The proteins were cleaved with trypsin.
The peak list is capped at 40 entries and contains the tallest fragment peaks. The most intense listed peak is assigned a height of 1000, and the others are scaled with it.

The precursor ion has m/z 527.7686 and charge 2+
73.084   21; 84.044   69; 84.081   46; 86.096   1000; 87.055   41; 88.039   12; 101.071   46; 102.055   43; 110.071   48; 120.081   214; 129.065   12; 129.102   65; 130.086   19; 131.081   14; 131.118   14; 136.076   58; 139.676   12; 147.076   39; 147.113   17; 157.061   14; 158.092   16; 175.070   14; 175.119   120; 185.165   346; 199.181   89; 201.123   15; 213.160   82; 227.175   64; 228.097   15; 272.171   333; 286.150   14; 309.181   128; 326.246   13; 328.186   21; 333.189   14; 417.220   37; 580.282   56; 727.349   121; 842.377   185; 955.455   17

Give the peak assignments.
| m/z | ion |
|---|---|
| 86.096 | imm. L/I |
| 185.165 | a2 |
| 120.081 | imm. F |
| 842.377 | y6 |
| 727.349 | y5 |
| 175.119 | y1 |
| 213.160 | b2 |
| 84.044 | imm. Q-NH3 |
| 136.076 | imm. Y |
| 580.282 | y4 |
| 101.071 | imm. Q |
| 87.055 | imm. N |
| 417.220 | y3 |
| 328.186 | b3 |
| 955.455 | y7 |
| 158.092 | y1-NH3 |
| 286.150 | y2-NH3 |
| 88.039 | imm. D |

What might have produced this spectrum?
VLDFYNQR
Est. probability: 0.99

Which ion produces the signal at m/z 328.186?
m/z 328.186 = b3; the first 3 residues (VLD), charge 1+.